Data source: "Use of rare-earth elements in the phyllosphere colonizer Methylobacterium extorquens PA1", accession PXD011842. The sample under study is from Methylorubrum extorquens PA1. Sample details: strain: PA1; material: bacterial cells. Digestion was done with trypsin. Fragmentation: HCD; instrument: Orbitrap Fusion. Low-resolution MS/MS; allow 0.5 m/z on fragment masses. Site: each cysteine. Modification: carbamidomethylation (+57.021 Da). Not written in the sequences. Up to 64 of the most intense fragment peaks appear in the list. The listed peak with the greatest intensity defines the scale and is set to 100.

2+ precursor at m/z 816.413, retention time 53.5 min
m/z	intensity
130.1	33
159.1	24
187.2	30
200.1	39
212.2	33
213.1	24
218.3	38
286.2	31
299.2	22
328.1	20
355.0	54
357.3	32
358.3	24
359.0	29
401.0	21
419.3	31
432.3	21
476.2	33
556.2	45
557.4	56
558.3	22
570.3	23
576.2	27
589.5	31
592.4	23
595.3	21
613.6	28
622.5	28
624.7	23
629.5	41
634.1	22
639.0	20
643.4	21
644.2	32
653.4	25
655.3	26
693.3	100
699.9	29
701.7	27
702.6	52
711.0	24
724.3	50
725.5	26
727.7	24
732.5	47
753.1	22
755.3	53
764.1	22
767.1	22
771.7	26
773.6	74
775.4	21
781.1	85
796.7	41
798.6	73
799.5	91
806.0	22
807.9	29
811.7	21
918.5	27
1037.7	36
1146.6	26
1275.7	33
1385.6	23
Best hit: ASAQQDLWHYTIAK
Match probability: 99%
Mods: none
Molecular formula: C74H110N20O22
Theoretical neutral mass: 1630.8104 Da
Peak labels:
| m/z | ion |
|---|---|
| 781.1 | y13 2+ |
| 732.5 | y6 |
| 200.1 | y2-H2O |
| 218.3 | y2 |
| 1037.7 | b9 |
| 212.2 | b3-H2O |
| 918.5 | y7 |
| 1146.6 | y9 |
| 595.3 | y5 |
| 432.3 | y4 |